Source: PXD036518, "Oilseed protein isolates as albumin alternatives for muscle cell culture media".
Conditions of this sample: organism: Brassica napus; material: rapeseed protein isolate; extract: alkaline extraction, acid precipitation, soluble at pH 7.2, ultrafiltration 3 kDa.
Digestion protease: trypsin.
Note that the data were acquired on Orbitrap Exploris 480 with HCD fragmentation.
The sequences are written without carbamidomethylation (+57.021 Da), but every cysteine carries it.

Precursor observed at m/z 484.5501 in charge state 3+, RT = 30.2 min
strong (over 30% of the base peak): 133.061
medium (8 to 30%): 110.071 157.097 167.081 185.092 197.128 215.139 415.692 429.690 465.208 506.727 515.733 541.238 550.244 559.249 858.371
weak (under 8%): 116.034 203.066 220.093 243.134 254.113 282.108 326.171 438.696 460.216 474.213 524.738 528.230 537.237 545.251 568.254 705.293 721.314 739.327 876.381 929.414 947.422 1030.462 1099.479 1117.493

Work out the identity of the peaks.
m/z 133.06: y1
m/z 220.09: y2
m/z 243.13: b2
m/z 739.33: b6
m/z 876.38: b7
m/z 438.70: b7 2+
m/z 947.42: b8
m/z 474.21: b8 2+
m/z 524.74: b9 2+
m/z 568.25: b10 2+
m/z 116.03: y1-NH3
m/z 203.07: y2-NH3
m/z 326.17: b3-H2O
m/z 721.31: b6-H2O
m/z 858.37: b7-H2O
m/z 429.69: b7-H2O 2+
m/z 929.41: b8-H2O
m/z 465.21: b8-H2O 2+
m/z 1030.46: b9-H2O
m/z 515.73: b9-H2O 2+
m/z 1117.49: b10-H2O
m/z 559.25: b10-H2O 2+
m/z 215.14: a2
m/z 157.10: internal-SP-CO
m/z 167.08: internal-SP-H2O
m/z 185.09: internal-SP
m/z 110.07: H immonium

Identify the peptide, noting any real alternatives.
#1 ELTEHEHATSPSN	0.99

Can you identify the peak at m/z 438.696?
m/z 438.696 = b7 2+; the first 7 residues (ELTEHEH), charge 2+.

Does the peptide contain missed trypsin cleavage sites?
Missed cleavages: none.